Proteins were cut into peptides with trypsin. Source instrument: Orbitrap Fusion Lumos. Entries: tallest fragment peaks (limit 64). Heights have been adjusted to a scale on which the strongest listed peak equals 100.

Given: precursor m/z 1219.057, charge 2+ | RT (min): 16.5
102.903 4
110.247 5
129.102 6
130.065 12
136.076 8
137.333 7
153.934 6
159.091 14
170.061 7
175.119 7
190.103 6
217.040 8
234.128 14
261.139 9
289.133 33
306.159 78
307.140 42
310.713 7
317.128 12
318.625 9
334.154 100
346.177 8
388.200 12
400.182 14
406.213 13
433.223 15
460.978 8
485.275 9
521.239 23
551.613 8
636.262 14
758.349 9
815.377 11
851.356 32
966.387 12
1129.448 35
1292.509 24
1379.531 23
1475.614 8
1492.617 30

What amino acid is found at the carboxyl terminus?
Lysine, i.e. K.

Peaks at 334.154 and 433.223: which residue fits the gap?
The step is 99.069; valine (V) has residue mass 99.068 and matches it.

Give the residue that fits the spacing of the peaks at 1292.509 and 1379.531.
Delta = 87.022; match: serine (S) (residue mass 87.032).

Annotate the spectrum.
129.10 (y1-H2O+), 136.08 (immonium Y), 159.09 (immonium W), 289.13 (y2-H2O+), 306.16 (a2+), 307.14 (y2+), 334.15 (b2+), 388.20 (y3-H2O+), 400.18 (int. LDNG), 406.21 (y3+), 433.22 (b3+), 521.24 (y4+), 636.26 (y5+), 758.35 (b6-NH3+), 815.38 (b7-NH3+), 851.36 (y7+), 966.39 (y8+), 1129.45 (y9+), 1292.51 (y10+), 1379.53 (y11+), 1475.61 (y12-NH3+), 1492.62 (y12+)

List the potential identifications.
WFVLDNGILSYYDSQDDVC[Carbamidomethyl]K (confidence 0.99)

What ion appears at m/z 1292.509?
m/z 1292.509 is assigned as y10+, that is, the last 10 residues (YYDSQDDVCK), charge 1+.

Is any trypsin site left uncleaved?
The peptide contains none.

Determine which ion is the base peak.
m/z 334.154 is assigned as b2+, that is, the first 2 residues (WF), charge 1+.

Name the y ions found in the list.
y2, y3, y4, y5, y7, y8, y9, y10, y11 and y12.